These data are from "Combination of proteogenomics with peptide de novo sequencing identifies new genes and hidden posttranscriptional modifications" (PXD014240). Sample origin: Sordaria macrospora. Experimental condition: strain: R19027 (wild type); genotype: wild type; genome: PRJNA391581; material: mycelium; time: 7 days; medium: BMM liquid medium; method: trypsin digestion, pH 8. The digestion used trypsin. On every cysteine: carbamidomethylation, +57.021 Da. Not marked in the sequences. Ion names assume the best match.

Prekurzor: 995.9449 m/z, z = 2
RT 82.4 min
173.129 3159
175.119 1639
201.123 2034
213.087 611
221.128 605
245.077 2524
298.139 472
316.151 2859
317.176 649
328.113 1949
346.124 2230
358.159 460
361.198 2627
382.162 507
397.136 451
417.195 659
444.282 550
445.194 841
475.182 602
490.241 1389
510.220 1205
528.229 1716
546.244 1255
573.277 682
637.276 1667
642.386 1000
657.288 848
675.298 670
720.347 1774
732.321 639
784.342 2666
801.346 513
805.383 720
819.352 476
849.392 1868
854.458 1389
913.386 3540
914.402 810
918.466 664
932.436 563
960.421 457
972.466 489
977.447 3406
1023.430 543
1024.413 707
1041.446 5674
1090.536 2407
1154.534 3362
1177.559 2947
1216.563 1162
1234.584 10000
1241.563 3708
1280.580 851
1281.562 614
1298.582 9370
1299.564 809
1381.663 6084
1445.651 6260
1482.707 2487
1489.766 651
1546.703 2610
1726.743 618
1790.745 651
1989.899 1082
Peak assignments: y(1) +R (175.119) | y(2) +W (361.198) | y(3) +E (490.241) | y(4) +M[Oxidation] (637.276) | y(5) +F (784.342) | y(6) +E (913.386) | y(7) +Q (1041.446) | y(8) +L (1154.534) | y(9) +S (1241.563) | y(10) +G (1298.582) | y(11) +F (1445.651) | y(12) +T (1546.703) | b(2) +SL (201.123) | b(3) +D (316.151) | b(4) +E (445.194) | b(5) +T (546.244) | y(4)-CH4SO (573.277) | y(5)-CH4SO (720.347) | y(6)-CH4SO (849.392) | y(7)-CH4SO (977.447) | y(7)-H2O (1023.430) | y(7)-NH3 (1024.413) | y(8)-CH4SO (1090.536) | y(9)-CH4SO (1177.559) | y(10)-CH4SO (1234.584) | y(10)-H2O (1280.580) | y(10)-NH3 (1281.562) | y(12)-CH4SO (1482.707) | b(3)-H2O (298.139) | b(5)-H2O (528.229) | b(6)-H2O (675.298) | b(7)-H2O (732.321) | b(8)-H2O (819.352) | b(9)-H2O (932.436) | a(2) (173.129) | a(4) (417.195) | int DE (245.077) | int DET-H2O (328.113) | int DET (346.124) | int LDE (358.159)
Putative peptide: SLDETFGSLQEFM[Oxidation]EWR
Reliability: 99%
PTMs: oxidation on M13; Bonds covered: 14 of 15